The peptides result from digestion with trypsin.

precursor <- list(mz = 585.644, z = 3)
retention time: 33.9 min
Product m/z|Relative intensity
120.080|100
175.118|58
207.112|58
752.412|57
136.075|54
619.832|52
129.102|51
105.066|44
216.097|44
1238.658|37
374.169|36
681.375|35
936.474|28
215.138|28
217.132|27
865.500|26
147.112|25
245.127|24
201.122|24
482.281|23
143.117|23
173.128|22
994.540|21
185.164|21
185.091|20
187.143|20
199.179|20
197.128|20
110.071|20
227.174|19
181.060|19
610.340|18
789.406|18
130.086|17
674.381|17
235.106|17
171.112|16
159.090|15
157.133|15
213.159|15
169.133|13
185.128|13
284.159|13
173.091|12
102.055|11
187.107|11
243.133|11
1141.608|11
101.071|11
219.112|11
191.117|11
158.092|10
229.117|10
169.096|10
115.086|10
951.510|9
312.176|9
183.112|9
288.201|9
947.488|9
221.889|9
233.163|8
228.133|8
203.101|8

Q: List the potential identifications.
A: SQTTVPFEIAAQGIHR
Match confidence: almost certain, 99%

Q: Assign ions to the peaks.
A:
* 101.071 = imm. Q
* 102.055 = imm. E
* 110.071 = imm. H
* 120.080 = imm. F
* 158.092 = y1-17
* 175.118 = y1
* 216.097 = b2
* 312.176 = y2
* 374.169 = PFE internal
* 482.281 = y4
* 610.340 = y5
* 619.832 = y11(2+)
* 681.375 = y6
* 752.412 = y7
* 865.500 = y8
* 994.540 = y9
* 1141.608 = y10
* 1238.658 = y11